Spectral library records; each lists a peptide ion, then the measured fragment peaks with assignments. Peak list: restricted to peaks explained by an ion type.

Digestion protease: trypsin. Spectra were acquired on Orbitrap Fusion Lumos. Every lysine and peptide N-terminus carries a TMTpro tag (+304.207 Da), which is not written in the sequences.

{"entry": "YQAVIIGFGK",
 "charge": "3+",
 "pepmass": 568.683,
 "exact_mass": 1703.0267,
 "mz": [667.374, 766.442, 712.431, 508.341, 879.525, 596.336, 655.410, 120.081, 451.320, 825.514, 468.277, 738.446, 136.076, 305.214, 639.378, 1049.630, 328.209, 938.603, 851.531, 227.175],
 "intensity": [100, 92, 60, 59, 37, 24, 23, 20, 19, 13, 13, 11, 11, 8, 6, 4, 4, 3, 3, 2],
 "label": ["b3", "b4", "y4", "y2", "b5", "b2", "y3", "immonium F", "y1", "y5", "b1", "a4", "immonium Y", "whole tag", "a3", "b7", "y3^2", "y6", "a5", "II internal"]}
How sure: 0.99

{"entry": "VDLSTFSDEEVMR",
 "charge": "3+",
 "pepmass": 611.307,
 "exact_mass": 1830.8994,
 "mz": [519.310, 865.370, 120.081, 632.394, 663.312, 701.415, 778.338, 802.463, 1012.438, 719.426, 404.283, 534.270, 820.473, 405.227, 175.119, 1113.484, 306.159, 645.300, 604.399, 289.132, 374.118, 461.151, 847.359, 376.288, 792.478, 994.428, 305.214, 691.429, 388.201, 259.092, 245.076, 203.066, 516.258, 1200.523, 967.544, 1095.469],
 "intensity": [100, 80, 48, 39, 35, 34, 33, 30, 27, 23, 20, 19, 18, 13, 12, 9, 8, 8, 7, 6, 6, 5, 5, 4, 4, 4, 3, 3, 3, 3, 3, 3, 2, 2, 1, 1],
 "label": ["b2", "y7", "immonium F", "b3", "y5", "b4-H2O", "y6", "b5-H2O", "y8", "b4", "b1", "y4", "b5", "y3", "y1", "y9", "y2", "y5-H2O", "a3", "y2-NH3", "DEE internal", "SDEE internal", "y7-H2O", "a1", "a5", "y8-H2O", "whole tag", "a4", "y3-NH3", "EE internal", "DE internal", "SD internal", "y4-H2O", "y10", "b6", "y9-H2O"]}
How sure: 0.99

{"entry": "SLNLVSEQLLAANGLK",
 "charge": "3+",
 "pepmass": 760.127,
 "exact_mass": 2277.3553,
 "mz": [831.525, 451.319, 732.455, 619.373, 735.468, 621.426, 345.140, 806.505, 877.541, 918.559, 1175.656, 217.082, 564.403, 1047.601, 305.214, 718.443, 860.515, 789.478, 900.547, 258.108, 990.625, 1029.588, 240.098, 1288.733, 973.601],
 "intensity": [100, 95, 78, 54, 38, 38, 33, 31, 27, 23, 21, 20, 18, 18, 15, 15, 13, 11, 10, 10, 9, 7, 6, 5, 4],
 "label": ["b5", "y1", "b4", "b3", "y4", "y3", "SEQ internal", "y5", "y6", "b6", "b8", "SE internal", "y2", "b7", "whole tag", "y4-NH3", "y6-NH3", "y5-NH3", "b6-H2O", "EQ internal", "y7", "b7-H2O", "EQ-H2O internal", "b9", "y7-NH3"]}
How sure: 0.99

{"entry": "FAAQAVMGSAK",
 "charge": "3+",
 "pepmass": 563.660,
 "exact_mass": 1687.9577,
 "mz": [793.452, 594.357, 666.410, 722.415, 523.320, 451.320, 797.450, 522.357, 609.389, 892.520, 452.283, 200.103, 648.400, 694.420, 765.457, 779.438, 305.215, 258.091, 324.704, 276.101, 896.519, 566.362, 591.379, 271.140, 189.069, 864.526, 424.289, 875.491, 495.325],
 "intensity": [100, 78, 73, 67, 66, 57, 39, 32, 26, 21, 17, 10, 10, 7, 6, 6, 5, 5, 3, 3, 3, 3, 3, 3, 3, 3, 2, 2, 1],
 "label": ["b5", "b3", "y4", "b4", "b2", "y1", "y5", "y2", "y3", "b6", "b1", "AQ internal", "y4-H2O", "a4", "a5", "y5-H2O", "whole tag", "MGS-H2O internal", "y4-H2O^2", "MGS internal", "y6", "a3", "y3-H2O", "AAQ internal", "MG internal", "a6", "a1", "b6-NH3", "a2"]}
How sure: 0.99